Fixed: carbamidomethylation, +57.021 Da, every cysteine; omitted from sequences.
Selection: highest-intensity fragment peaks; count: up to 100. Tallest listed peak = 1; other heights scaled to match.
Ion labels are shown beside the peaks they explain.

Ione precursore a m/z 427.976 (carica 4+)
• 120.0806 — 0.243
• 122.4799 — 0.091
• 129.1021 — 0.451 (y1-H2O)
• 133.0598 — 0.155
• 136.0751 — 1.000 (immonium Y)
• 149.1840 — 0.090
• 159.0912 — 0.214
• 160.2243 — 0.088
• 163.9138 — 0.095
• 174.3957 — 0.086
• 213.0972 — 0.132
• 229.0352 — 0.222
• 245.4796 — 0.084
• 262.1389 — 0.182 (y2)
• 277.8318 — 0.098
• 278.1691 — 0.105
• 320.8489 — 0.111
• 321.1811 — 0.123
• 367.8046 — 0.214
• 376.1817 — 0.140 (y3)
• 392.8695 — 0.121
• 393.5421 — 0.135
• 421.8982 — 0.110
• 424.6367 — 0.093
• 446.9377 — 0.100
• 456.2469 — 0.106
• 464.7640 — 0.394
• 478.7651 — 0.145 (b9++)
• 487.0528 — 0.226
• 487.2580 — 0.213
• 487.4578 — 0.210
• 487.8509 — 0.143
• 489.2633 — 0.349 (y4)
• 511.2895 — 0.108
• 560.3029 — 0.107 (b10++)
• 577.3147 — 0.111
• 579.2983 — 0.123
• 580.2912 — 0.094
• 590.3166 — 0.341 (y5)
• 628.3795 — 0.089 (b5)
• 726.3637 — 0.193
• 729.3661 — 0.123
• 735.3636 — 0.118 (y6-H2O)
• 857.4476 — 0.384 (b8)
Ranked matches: {"KLRTEGDGVYTLNDK": "99%"}
Modified residues: none; Formula: C73H121N21O26; Theoretical neutral mass: 1707.8792 Da; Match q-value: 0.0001; Protein match: Haptoglobin (HP, P00738); Location: 57-71; Measured neutral mass: 1707.875 Da

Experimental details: Sample: Homo sapiens. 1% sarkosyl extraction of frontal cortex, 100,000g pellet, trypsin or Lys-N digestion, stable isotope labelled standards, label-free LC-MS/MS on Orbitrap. Experimental condition: material: frontal cortex; clinical group: Alzheimer's disease. Enzyme: Lys-N. Mass spectrometer: Orbitrap Eclipse. Fragmentation method: HCD.